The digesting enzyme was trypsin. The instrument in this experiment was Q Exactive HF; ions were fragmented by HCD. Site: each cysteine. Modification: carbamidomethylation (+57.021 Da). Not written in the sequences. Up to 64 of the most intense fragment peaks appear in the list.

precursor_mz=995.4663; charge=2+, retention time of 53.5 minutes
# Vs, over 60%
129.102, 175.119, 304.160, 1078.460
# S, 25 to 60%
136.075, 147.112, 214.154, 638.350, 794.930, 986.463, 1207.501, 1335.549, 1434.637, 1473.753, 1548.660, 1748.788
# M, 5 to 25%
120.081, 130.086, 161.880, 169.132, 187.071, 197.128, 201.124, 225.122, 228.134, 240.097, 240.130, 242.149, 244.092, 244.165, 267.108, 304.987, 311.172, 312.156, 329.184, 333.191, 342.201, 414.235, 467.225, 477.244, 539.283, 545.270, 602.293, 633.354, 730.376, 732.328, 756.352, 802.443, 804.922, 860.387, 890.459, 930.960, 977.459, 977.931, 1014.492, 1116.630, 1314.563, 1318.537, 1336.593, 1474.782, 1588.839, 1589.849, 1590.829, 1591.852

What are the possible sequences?
1. QLSLNVQESMQNAQDER (0.99)

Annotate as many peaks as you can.
175.119 (y1), 304.160 (y2), 732.328 (y6), 860.387 (y7), 1078.460 (y9), 1207.501 (y10), 1335.549 (y11), 1434.637 (y12), 1548.660 (y13), 1748.788 (y15), 242.149 (b2), 329.184 (b3), 1318.537 (y11-NH3), 225.122 (b2-NH3), 311.172 (b3-H2O), 312.156 (b3-NH3), 539.283 (b5-NH3), 638.350 (b6-NH3), 214.154 (a2), 986.463 (precursor-H2O 2+), 201.124 (int(LS)), 228.134 (int(LN)), 244.092 (int(QD)), 414.235 (int(SLNV))

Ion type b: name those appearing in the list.
b2 and b3.